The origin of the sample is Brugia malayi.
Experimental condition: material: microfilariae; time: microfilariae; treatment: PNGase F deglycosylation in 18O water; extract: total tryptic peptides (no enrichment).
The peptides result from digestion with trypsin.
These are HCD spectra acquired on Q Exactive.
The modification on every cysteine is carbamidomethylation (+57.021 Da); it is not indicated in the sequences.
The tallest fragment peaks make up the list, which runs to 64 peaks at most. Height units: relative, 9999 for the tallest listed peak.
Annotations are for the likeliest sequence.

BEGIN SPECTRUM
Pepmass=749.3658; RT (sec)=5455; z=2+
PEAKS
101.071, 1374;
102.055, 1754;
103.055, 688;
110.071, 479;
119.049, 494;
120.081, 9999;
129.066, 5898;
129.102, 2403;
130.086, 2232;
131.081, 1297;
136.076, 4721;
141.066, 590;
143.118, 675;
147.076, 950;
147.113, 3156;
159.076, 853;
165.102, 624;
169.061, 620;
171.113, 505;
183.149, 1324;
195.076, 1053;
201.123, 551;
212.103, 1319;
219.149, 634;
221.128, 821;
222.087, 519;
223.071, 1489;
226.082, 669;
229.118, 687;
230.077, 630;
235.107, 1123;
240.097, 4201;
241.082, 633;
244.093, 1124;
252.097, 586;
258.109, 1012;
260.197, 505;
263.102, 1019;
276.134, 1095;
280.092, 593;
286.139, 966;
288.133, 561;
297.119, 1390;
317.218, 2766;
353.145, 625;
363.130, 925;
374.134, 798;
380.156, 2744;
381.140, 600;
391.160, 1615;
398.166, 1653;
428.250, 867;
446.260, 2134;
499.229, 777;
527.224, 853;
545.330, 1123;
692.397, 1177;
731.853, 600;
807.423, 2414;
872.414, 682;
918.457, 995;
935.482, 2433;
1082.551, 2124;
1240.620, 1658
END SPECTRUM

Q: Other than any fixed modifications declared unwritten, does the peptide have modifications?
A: Negative.

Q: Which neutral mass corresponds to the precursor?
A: Applying (m/z − 1.00728) × 2 yields 1496.717 Da.

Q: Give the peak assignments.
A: 147.11 (y1 +K), 260.20 (y2 +L), 317.22 (y3 +G), 446.26 (y4 +E), 545.33 (y5 +V), 692.40 (y6 +F), 807.42 (y7 +D), 935.48 (y8 +Q), 1082.55 (y9 +F), 1240.62 (y11 +GT), 258.11 (b2 +EQ), 129.10 (y1-H2O), 130.09 (y1-NH3), 428.25 (y4-H2O), 918.46 (y8-NH3), 240.10 (b2-H2O), 241.08 (b2-NH3), 297.12 (b3-H2O), 398.17 (b4-H2O), 102.06 (a1), 131.08 (GT-CO internal), 141.07 (GT-H2O internal), 143.12 (GL-CO internal), 159.08 (GT internal), 171.11 (GL internal), 201.12 (VE-CO internal), 229.12 (VE internal), 235.11 (DF-CO internal), 244.09 (QD internal), 263.10 (DF internal), 276.13 (FQ internal), 286.14 (VEG internal), 391.16 (FQD internal), 101.07 (immonium Q), 120.08 (immonium F)

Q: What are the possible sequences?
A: EQGTFQDFVEGLK [99%]

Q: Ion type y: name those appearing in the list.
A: y1, y2, y3, y4, y5, y6, y7, y8, y9 and y11.

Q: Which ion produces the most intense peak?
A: What appears at m/z 120.081 is immonium F, namely the immonium ion of phenylalanine.

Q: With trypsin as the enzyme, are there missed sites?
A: No missed sites.